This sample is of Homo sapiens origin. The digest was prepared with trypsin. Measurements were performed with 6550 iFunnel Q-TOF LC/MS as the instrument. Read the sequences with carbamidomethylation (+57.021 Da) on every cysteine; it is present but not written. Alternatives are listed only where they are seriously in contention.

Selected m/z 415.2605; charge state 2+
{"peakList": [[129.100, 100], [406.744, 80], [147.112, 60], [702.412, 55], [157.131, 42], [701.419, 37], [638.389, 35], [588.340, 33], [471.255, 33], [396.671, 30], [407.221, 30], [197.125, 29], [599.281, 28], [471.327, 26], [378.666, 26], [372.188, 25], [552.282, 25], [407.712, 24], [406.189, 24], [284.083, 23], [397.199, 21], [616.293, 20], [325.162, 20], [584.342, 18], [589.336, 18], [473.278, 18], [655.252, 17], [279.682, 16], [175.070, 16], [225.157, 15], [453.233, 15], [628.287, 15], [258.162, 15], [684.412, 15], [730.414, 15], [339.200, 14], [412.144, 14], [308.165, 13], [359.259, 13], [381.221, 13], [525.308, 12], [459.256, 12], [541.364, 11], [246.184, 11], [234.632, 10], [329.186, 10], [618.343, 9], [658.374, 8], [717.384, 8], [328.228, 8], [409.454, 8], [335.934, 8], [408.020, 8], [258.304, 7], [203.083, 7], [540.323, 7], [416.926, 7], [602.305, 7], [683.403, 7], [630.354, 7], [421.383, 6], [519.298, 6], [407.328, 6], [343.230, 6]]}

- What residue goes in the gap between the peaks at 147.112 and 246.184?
  The observed gap, 99.072, agrees with the residue mass of valine (V), 99.068.

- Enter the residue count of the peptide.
  7 amino acid residues.

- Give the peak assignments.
  * 147.112 = y1
* 246.184 = y2
* 359.259 = y3
* 588.340 = y5
* 701.419 = y6
* 471.255 = b4
* 584.342 = b5
* 683.403 = b6
* 129.100 = y1-H2O
* 225.157 = b2-NH3
* 339.200 = b3-NH3
* 328.228 = a3
* 406.744 = precursor-NH3++

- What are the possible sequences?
  KLNDLVK
Confidence: 95%